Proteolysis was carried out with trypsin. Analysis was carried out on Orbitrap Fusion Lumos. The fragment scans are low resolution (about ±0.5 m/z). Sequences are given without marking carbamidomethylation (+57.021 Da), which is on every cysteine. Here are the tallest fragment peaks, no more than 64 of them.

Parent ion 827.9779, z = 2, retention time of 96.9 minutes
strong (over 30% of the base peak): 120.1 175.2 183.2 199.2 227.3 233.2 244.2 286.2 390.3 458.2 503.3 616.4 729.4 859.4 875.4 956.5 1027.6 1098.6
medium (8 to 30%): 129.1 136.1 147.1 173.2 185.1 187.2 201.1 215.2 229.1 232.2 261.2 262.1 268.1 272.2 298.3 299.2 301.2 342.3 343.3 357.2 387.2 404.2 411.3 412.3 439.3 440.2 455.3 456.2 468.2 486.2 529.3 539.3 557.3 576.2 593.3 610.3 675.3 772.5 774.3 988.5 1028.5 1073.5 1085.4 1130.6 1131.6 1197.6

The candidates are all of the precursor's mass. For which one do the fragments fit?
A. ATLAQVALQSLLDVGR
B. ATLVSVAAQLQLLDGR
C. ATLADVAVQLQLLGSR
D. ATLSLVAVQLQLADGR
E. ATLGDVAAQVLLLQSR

E (ATLGDVAAQVLLLQSR). Number of matched b and y ions: 5 for A, 4 for B, 6 for C, 6 for D and 15 for E.

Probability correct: 0.99
Peak identities:
m/z 1098.6: y10
m/z 1027.6: y9
m/z 244.2: y2-18
m/z 956.5: y8
m/z 729.4: y6
m/z 616.4: y5
m/z 503.3: y4
m/z 175.2: y1
m/z 458.2: b5
m/z 286.2: b3
m/z 390.3: y3
m/z 268.1: b3-18
m/z 539.3: b6-18
m/z 440.2: b5-18
m/z 262.1: y2
m/z 343.3: b4
m/z 529.3: a6
m/z 610.3: b7-18
m/z 1028.5: y9 M+1
m/z 1197.6: y11
m/z 173.2: b2
m/z 557.3: b6
m/z 486.2: y4-17